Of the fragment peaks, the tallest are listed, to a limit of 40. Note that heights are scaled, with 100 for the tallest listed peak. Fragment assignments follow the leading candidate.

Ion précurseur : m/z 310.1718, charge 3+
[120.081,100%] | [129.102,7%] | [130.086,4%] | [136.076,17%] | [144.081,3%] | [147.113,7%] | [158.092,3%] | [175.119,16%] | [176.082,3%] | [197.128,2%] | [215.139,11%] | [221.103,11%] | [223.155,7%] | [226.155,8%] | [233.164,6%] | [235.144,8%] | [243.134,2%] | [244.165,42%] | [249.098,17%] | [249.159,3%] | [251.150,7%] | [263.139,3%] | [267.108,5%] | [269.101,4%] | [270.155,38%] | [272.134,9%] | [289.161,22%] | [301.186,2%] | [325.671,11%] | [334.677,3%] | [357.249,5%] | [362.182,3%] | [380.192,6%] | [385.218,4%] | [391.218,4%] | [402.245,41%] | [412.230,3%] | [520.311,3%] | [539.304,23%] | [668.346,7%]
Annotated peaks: [(175.119, "y1"), (289.161, "y2"), (402.245, "y3"), (539.304, "y4"), (270.155, "y4++"), (668.346, "y5"), (334.677, "y5++"), (391.218, "y6++"), (158.092, "y1-NH3"), (272.134, "y2-NH3"), (385.218, "y3-NH3"), (325.671, "y5-H2O++"), (233.164, "a2"), (215.139, "int. LE-CO"), (223.155, "int. HI-CO"), (243.134, "int. LE"), (249.098, "int. EH-H2O"), (251.150, "int. HI"), (267.108, "int. EH"), (362.182, "int. LEH-H2O"), (380.192, "int. LEH"), (120.081, "immonium F")]
Rank 1: FLEHINR
Conf.: 0.99
Modifications: none
Formula: C42H65N13O11
Calculated mass: 927.4926 Da
Precursor error: +1.0 ppm
Share of listed intensity explained: 72%
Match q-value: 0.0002
Measured neutral mass: 927.494 Da
Order taken from the database: none

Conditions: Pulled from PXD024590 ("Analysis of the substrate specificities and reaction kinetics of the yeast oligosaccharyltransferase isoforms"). The sample was obtained from Saccharomyces cerevisiae. Experimental condition: strain: BY4742 derivative; material: purified oligosaccharyltransferase complex; genotype: OST3 complex only (ost6 deletion, OST3 overexpression, OST4-1D4 tag); extract: tryptic peptides, EndoH deglycosylated. The enzyme used for digestion was trypsin. Setup: Q Exactive, HCD.